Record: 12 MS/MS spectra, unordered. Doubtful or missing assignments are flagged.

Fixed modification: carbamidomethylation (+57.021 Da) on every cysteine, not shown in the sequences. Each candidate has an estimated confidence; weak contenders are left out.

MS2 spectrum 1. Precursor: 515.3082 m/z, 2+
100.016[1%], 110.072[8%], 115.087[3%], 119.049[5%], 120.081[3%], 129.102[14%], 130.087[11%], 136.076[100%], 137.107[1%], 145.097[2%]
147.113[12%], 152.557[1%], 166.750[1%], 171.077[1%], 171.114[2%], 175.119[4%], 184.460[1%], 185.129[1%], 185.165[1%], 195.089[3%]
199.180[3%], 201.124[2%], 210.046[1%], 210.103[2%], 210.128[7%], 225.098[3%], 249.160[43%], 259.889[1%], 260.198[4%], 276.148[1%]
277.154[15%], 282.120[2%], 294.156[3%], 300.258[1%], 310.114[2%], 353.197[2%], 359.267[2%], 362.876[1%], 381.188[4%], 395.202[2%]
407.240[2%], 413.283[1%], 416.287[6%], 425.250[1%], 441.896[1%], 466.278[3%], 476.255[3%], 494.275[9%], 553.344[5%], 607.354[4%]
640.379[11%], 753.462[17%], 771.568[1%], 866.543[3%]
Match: YLLSHGVLK, very high
Calculated monoisotopic mass: 1028.6019 Da
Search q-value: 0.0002
Order taken from the database: none
Fragment annotation:
100.016[1%] none, 110.072[8%] imm. H, 115.087[3%] none, 119.049[5%] none, 120.081[3%] none, 129.102[14%] y1-H2O, 130.087[11%] y1-NH3, 136.076[100%] imm. Y, 137.107[1%] none, 145.097[2%] none
147.113[12%] y1, 152.557[1%] none, 166.750[1%] none, 171.077[1%] none, 171.114[2%] none, 175.119[4%] none, 184.460[1%] none, 185.129[1%] none, 185.165[1%] none, 195.089[3%] int HG
199.180[3%] none, 201.124[2%] int LS, 210.046[1%] none, 210.103[2%] none, 210.128[7%] none, 225.098[3%] int SH, 249.160[43%] a2, 259.889[1%] none, 260.198[4%] y2, 276.148[1%] none
277.154[15%] b2, 282.120[2%] int SHG, 294.156[3%] int HGV, 300.258[1%] none, 310.114[2%] none, 353.197[2%] none, 359.267[2%] y3, 362.876[1%] none, 381.188[4%] int SHGV, 395.202[2%] int LSHG
407.240[2%] int HGVL, 413.283[1%] none, 416.287[6%] y4, 425.250[1%] none, 441.896[1%] none, 466.278[3%] none, 476.255[3%] none, 494.275[9%] none, 553.344[5%] y5, 607.354[4%] none
640.379[11%] y6, 753.462[17%] y7, 771.568[1%] none, 866.543[3%] y8

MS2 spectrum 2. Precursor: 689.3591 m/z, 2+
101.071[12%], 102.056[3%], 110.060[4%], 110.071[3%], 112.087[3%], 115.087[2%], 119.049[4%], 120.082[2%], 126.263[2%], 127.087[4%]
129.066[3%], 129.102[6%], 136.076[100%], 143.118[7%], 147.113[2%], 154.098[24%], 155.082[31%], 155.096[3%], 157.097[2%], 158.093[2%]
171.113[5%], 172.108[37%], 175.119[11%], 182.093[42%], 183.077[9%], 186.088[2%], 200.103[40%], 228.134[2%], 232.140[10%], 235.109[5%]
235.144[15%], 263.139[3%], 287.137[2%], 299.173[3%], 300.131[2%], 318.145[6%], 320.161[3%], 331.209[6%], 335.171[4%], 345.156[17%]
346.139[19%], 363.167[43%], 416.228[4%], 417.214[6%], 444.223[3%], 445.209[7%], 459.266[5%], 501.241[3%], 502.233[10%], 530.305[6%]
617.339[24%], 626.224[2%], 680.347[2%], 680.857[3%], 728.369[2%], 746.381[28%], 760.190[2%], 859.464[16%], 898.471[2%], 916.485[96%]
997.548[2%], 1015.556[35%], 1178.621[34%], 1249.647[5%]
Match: QAYVGLESAQVGR, very high
Calculated monoisotopic mass: 1376.7048 Da
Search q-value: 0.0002
Order taken from the database: none
Fragment annotation:
101.071[12%] a1, 102.056[3%] imm. E, 110.060[4%] none, 110.071[3%] none, 112.087[3%] imm. R-NH3, 115.087[2%] none, 119.049[4%] none, 120.082[2%] none, 126.263[2%] none, 127.087[4%] none
129.066[3%] none, 129.102[6%] int VG-CO, 136.076[100%] imm. Y, 143.118[7%] int GL-CO, 147.113[2%] none, 154.098[24%] none, 155.082[31%] none, 155.096[3%] none, 157.097[2%] int VG, 158.093[2%] y1-NH3
171.113[5%] int GL, 172.108[37%] a2, 175.119[11%] y1, 182.093[42%] b2-H2O, 183.077[9%] b2-NH3, 186.088[2%] none, 200.103[40%] b2, 228.134[2%] int QV, 232.140[10%] y2, 235.109[5%] int AY
235.144[15%] int YV-CO, 263.139[3%] int YV, 287.137[2%] int SAQ, 299.173[3%] int AQV, 300.131[2%] none, 318.145[6%] none, 320.161[3%] int YVG, 331.209[6%] y3, 335.171[4%] a3, 345.156[17%] b3-H2O
346.139[19%] b3-NH3, 363.167[43%] b3, 416.228[4%] none, 417.214[6%] none, 444.223[3%] b4-H2O, 445.209[7%] b4-NH3, 459.266[5%] y4, 501.241[3%] b5-H2O, 502.233[10%] b5-NH3, 530.305[6%] y5
617.339[24%] y6, 626.224[2%] none, 680.347[2%] none, 680.857[3%] none, 728.369[2%] y7-H2O, 746.381[28%] y7, 760.190[2%] none, 859.464[16%] y8, 898.471[2%] y9-H2O, 916.485[96%] y9
997.548[2%] y10-H2O, 1015.556[35%] y10, 1178.621[34%] y11, 1249.647[5%] y12

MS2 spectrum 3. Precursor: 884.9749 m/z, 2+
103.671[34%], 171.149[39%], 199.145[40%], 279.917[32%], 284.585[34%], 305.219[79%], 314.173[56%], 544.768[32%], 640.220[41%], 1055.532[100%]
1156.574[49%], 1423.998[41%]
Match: VVDLSVTPQGQELVER, high
Calculated monoisotopic mass: 1767.9367 Da
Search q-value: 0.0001
Order taken from the database: L4-V6, P8-R16
Fragment annotation:
103.671[34%] none, 171.149[39%] a2, 199.145[40%] b2, 279.917[32%] none, 284.585[34%] none, 305.219[79%] none, 314.173[56%] b3, 544.768[32%] none, 640.220[41%] none, 1055.532[100%] y9
1156.574[49%] y10, 1423.998[41%] none

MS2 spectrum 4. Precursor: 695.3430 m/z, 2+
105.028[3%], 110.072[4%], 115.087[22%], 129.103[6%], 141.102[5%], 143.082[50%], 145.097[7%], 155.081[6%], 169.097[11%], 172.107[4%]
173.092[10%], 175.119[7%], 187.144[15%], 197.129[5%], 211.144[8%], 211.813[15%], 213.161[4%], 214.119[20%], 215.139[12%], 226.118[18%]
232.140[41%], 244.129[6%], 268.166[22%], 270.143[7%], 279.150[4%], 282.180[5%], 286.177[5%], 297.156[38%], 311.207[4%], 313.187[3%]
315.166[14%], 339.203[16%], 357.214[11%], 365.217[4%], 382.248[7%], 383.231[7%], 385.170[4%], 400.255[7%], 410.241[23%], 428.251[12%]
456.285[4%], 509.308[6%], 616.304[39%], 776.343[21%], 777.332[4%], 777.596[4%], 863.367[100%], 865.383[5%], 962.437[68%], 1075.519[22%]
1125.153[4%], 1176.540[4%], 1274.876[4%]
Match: AAATLVSCPATDGR, very high
Calculated monoisotopic mass: 1388.6718 Da
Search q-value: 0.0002
Order taken from the database: P9-D12
Fragment annotation:
105.028[3%] none, 110.072[4%] none, 115.087[22%] a2, 129.103[6%] none, 141.102[5%] int PA-CO, 143.082[50%] b2, 145.097[7%] int AT-CO, 155.081[6%] int AT-H2O, 169.097[11%] int PA, 172.107[4%] none
173.092[10%] int AT, 175.119[7%] y1, 187.144[15%] int TL-CO, 197.129[5%] int TL-H2O, 211.144[8%] none, 211.813[15%] none, 213.161[4%] int LV, 214.119[20%] b3, 215.139[12%] int TL, 226.118[18%] int AAT-H2O
232.140[41%] y2, 244.129[6%] int AAT, 268.166[22%] int ATL-H2O, 270.143[7%] int PAT, 279.150[4%] none, 282.180[5%] none, 286.177[5%] int ATL, 297.156[38%] b4-H2O, 311.207[4%] none, 313.187[3%] none
315.166[14%] b4, 339.203[16%] none, 357.214[11%] int AATL, 365.217[4%] none, 382.248[7%] none, 383.231[7%] none, 385.170[4%] int PATD, 400.255[7%] a5, 410.241[23%] b5-H2O, 428.251[12%] b5
456.285[4%] none, 509.308[6%] b6-H2O, 616.304[39%] y6, 776.343[21%] y7, 777.332[4%] none, 777.596[4%] none, 863.367[100%] y8, 865.383[5%] none, 962.437[68%] y9, 1075.519[22%] y10
1125.153[4%] none, 1176.540[4%] none, 1274.876[4%] none

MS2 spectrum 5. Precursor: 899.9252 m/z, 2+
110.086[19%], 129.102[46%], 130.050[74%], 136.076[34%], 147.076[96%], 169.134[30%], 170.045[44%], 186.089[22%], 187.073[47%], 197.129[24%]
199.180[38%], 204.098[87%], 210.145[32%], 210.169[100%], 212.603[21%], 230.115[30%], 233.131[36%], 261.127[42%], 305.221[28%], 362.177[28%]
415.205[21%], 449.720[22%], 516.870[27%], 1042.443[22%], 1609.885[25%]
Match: M[Oxidation]LTAYVWGLSNTGGGAGQ, low
Fragment annotation:
110.086[19%] none, 129.102[46%] none, 130.050[74%] y1-NH3, 136.076[34%] imm. Y, 147.076[96%] y1, 169.134[30%] none, 170.045[44%] none, 186.089[22%] y2-H2O, 187.073[47%] y2-NH3, 197.129[24%] b2-CH4SO
199.180[38%] none, 204.098[87%] y2, 210.145[32%] none, 210.169[100%] none, 212.603[21%] none, 230.115[30%] none, 233.131[36%] a2, 261.127[42%] b2, 305.221[28%] none, 362.177[28%] b3
415.205[21%] b4-H2O, 449.720[22%] none, 516.870[27%] none, 1042.443[22%] none, 1609.885[25%] none

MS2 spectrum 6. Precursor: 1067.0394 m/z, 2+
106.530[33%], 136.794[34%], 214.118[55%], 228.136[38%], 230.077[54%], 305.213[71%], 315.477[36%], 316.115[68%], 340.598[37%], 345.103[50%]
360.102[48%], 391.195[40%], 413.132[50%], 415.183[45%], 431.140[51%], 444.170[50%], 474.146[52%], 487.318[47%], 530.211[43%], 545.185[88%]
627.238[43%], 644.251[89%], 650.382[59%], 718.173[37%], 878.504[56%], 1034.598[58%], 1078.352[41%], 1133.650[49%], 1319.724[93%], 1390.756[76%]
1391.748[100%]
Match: VNDDEAVAGEVGVDIYNLIK, very high
Calculated monoisotopic mass: 2132.0637 Da
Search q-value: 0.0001
Order taken from the database: V1-N2, E5-A6, G9-E10, G12-V13, D14-I15, N17-K20
Fragment annotation:
106.530[33%] none, 136.794[34%] none, 214.118[55%] b2, 228.136[38%] int NL, 230.077[54%] int ND, 305.213[71%] none, 315.477[36%] none, 316.115[68%] int DEA, 340.598[37%] none, 345.103[50%] int NDD
360.102[48%] int DDE, 391.195[40%] int IYN, 413.132[50%] none, 415.183[45%] int DEAV, 431.140[51%] int DDEA, 444.170[50%] b4, 474.146[52%] int NDDE, 487.318[47%] y4, 530.211[43%] none, 545.185[88%] none
627.238[43%] b6-NH3, 644.251[89%] b6, 650.382[59%] y5, 718.173[37%] none, 878.504[56%] y7, 1034.598[58%] y9, 1078.352[41%] none, 1133.650[49%] y10, 1319.724[93%] y12, 1390.756[76%] y13
1391.748[100%] y13 iso1

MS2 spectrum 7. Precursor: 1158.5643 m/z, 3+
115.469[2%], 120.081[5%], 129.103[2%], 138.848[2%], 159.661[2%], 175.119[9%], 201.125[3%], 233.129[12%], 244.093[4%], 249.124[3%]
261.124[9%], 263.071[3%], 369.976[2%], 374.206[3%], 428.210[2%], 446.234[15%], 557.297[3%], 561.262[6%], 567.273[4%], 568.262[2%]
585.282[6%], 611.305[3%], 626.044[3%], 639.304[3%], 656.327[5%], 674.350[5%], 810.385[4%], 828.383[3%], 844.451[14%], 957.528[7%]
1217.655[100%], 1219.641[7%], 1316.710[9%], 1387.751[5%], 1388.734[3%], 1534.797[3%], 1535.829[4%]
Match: EVENLATAAGVTFDADM[Oxidation]STFAVPYLGIIDAAER, high
Calculated monoisotopic mass: 3472.6708 Da
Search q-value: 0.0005
Order taken from the database: E1-L5, T7-T19, P23-Y24, G26-I27, A30-E32
Fragment annotation:
115.469[2%] none, 120.081[5%] imm. F, 129.103[2%] none, 138.848[2%] none, 159.661[2%] none, 175.119[9%] y1, 201.125[3%] a2, 233.129[12%] int PY-CO, 244.093[4%] int EN, 249.124[3%] int TF
261.124[9%] int PY, 263.071[3%] int DM[Oxidation], 369.976[2%] none, 374.206[3%] int PYL, 428.210[2%] int ENLA, 446.234[15%] y4, 557.297[3%] none, 561.262[6%] y5, 567.273[4%] b5-H2O, 568.262[2%] b5-NH3
585.282[6%] b5, 611.305[3%] none, 626.044[3%] none, 639.304[3%] b6-NH3, 656.327[5%] b6, 674.350[5%] y6, 810.385[4%] b8-H2O, 828.383[3%] none, 844.451[14%] y8, 957.528[7%] y9
1217.655[100%] y11, 1219.641[7%] none, 1316.710[9%] y12, 1387.751[5%] y13, 1388.734[3%] none, 1534.797[3%] y14, 1535.829[4%] none

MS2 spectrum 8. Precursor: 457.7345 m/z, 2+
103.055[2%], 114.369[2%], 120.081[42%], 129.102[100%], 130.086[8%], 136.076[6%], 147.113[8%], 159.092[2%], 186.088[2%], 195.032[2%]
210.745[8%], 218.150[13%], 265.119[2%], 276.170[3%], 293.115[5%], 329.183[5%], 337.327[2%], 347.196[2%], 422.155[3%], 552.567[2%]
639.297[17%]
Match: FKYEEAK, very high
Calculated monoisotopic mass: 913.4545 Da
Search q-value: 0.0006
Order taken from the database: F1-K2, Y3-E5
Fragment annotation:
103.055[2%] none, 114.369[2%] none, 120.081[42%] imm. F, 129.102[100%] y1-H2O, 130.086[8%] y1-NH3, 136.076[6%] imm. Y, 147.113[8%] y1, 159.092[2%] none, 186.088[2%] none, 195.032[2%] none
210.745[8%] none, 218.150[13%] y2, 265.119[2%] int YE-CO, 276.170[3%] b2, 293.115[5%] int YE, 329.183[5%] y3-H2O, 337.327[2%] none, 347.196[2%] none, 422.155[3%] int YEE, 552.567[2%] none
639.297[17%] y5

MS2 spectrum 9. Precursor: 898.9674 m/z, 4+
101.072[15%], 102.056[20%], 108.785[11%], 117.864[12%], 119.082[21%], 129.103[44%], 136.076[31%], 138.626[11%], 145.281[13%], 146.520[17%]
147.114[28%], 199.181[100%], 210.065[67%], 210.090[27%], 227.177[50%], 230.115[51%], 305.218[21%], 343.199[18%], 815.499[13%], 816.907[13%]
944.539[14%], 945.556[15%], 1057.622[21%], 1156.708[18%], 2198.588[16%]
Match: LLTQIYNESGKVEDLDSLSDSEVLELAENLKK, low
Fragment annotation:
101.072[15%] imm. Q, 102.056[20%] imm. E, 108.785[11%] none, 117.864[12%] none, 119.082[21%] none, 129.103[44%] y1-H2O, 136.076[31%] imm. Y, 138.626[11%] none, 145.281[13%] none, 146.520[17%] none
147.114[28%] y1, 199.181[100%] a2, 210.065[67%] none, 210.090[27%] none, 227.177[50%] b2, 230.115[51%] int TQ, 305.218[21%] none, 343.199[18%] y6-NH3++, 815.499[13%] y7, 816.907[13%] none
944.539[14%] y8, 945.556[15%] none, 1057.622[21%] y9, 1156.708[18%] y10, 2198.588[16%] none

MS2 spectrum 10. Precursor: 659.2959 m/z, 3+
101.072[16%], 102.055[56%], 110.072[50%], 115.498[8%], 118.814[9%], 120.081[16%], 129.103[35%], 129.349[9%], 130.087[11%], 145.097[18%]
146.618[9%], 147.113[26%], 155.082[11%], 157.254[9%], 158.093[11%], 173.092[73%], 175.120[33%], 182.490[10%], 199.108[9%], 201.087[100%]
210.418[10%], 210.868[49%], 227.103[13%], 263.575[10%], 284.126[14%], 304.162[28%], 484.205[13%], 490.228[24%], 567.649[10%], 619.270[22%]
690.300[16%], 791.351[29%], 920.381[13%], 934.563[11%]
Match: AELPEGAESTAETAEGEER, high
Calculated monoisotopic mass: 1974.8654 Da
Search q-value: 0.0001
Order taken from the database: A1-E2, L3-E12, G16-E17
Fragment annotation:
101.072[16%] none, 102.055[56%] imm. E, 110.072[50%] none, 115.498[8%] none, 118.814[9%] none, 120.081[16%] none, 129.103[35%] none, 129.349[9%] none, 130.087[11%] none, 145.097[18%] none
146.618[9%] none, 147.113[26%] none, 155.082[11%] none, 157.254[9%] none, 158.093[11%] y1-NH3, 173.092[73%] a2, 175.120[33%] y1, 182.490[10%] none, 199.108[9%] int PE-CO, 201.087[100%] b2
210.418[10%] none, 210.868[49%] none, 227.103[13%] int PE, 263.575[10%] none, 284.126[14%] int PEG, 304.162[28%] y2, 484.205[13%] int PEGAE, 490.228[24%] y4, 567.649[10%] none, 619.270[22%] y5
690.300[16%] y6, 791.351[29%] y7, 920.381[13%] none, 934.563[11%] none

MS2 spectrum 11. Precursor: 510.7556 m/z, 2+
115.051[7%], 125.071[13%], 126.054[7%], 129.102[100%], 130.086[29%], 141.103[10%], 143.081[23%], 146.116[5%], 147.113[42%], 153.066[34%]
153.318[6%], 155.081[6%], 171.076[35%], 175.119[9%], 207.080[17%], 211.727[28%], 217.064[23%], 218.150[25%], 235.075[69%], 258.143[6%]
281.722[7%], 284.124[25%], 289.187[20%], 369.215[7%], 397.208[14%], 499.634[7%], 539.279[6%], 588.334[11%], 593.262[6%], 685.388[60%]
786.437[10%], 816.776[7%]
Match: M[Oxidation]STPGEIAAK, very high
Calculated monoisotopic mass: 1019.4957 Da
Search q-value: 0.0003
Order taken from the database: M1-S2, G5-I7
Fragment annotation:
115.051[7%] none, 125.071[13%] none, 126.054[7%] none, 129.102[100%] y1-H2O, 130.086[29%] y1-NH3, 141.103[10%] none, 143.081[23%] int AA, 146.116[5%] none, 147.113[42%] y1, 153.066[34%] none
153.318[6%] none, 155.081[6%] int PG, 171.076[35%] b2-CH4SO, 175.119[9%] none, 207.080[17%] a2, 211.727[28%] none, 217.064[23%] b2-H2O, 218.150[25%] y2, 235.075[69%] b2, 258.143[6%] none
281.722[7%] none, 284.124[25%] int PGE, 289.187[20%] y3, 369.215[7%] none, 397.208[14%] int PGEI, 499.634[7%] none, 539.279[6%] int PGEIAA, 588.334[11%] y6, 593.262[6%] none, 685.388[60%] y7
786.437[10%] y8, 816.776[7%] none

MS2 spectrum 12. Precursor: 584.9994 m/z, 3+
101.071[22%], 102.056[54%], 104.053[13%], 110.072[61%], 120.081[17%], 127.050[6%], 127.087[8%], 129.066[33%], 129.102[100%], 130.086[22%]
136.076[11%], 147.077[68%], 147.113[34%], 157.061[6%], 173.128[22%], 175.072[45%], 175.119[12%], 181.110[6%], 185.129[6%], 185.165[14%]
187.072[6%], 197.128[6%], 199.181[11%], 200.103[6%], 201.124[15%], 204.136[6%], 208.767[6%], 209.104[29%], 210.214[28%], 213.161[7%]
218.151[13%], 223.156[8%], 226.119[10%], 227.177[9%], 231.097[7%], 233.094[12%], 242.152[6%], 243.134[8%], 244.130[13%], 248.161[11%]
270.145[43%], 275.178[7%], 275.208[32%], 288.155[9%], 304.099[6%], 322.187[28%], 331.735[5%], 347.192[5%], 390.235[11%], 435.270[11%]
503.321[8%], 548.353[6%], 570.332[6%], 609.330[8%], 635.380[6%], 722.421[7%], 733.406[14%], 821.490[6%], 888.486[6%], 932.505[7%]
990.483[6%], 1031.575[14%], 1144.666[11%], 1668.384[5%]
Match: SSLLAHLVAQTELDKK, very high
Calculated monoisotopic mass: 1751.9781 Da
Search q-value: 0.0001
Order taken from the database: L4-H6, A9-Q10, T11-E12
Fragment annotation:
101.071[22%] imm. Q, 102.056[54%] imm. E, 104.053[13%] none, 110.072[61%] imm. H, 120.081[17%] none, 127.050[6%] none, 127.087[8%] none, 129.066[33%] none, 129.102[100%] y1-H2O, 130.086[22%] y1-NH3
136.076[11%] none, 147.077[68%] a2, 147.113[34%] y1, 157.061[6%] b2-H2O, 173.128[22%] none, 175.072[45%] b2, 175.119[12%] none, 181.110[6%] none, 185.129[6%] none, 185.165[14%] none
187.072[6%] none, 197.128[6%] none, 199.181[11%] none, 200.103[6%] none, 201.124[15%] none, 204.136[6%] none, 208.767[6%] none, 209.104[29%] none, 210.214[28%] none, 213.161[7%] none
218.151[13%] none, 223.156[8%] none, 226.119[10%] none, 227.177[9%] none, 231.097[7%] none, 233.094[12%] none, 242.152[6%] none, 243.134[8%] none, 244.130[13%] none, 248.161[11%] none
270.145[43%] b3-H2O, 275.178[7%] none, 275.208[32%] y2, 288.155[9%] b3, 304.099[6%] none, 322.187[28%] int LAH, 331.735[5%] none, 347.192[5%] none, 390.235[11%] y3, 435.270[11%] int LLAH
503.321[8%] y4, 548.353[6%] none, 570.332[6%] none, 609.330[8%] b6, 635.380[6%] none, 722.421[7%] b7, 733.406[14%] y6, 821.490[6%] b8, 888.486[6%] none, 932.505[7%] y8
990.483[6%] none, 1031.575[14%] y9, 1144.666[11%] y10, 1668.384[5%] none

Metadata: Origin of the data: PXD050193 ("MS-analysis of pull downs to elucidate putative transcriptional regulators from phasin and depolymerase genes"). Taxon: Cupriavidus necator H16. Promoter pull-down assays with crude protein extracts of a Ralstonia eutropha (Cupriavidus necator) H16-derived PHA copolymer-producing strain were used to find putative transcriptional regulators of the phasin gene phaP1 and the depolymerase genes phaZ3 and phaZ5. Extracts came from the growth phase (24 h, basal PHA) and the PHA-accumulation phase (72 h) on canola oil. The peptides come from proteins digested with trypsin. Instrument used: Q Exactive HF. The peak lists were processed by MaxQuant, which moves fragments of known charge to their 1+ m/z.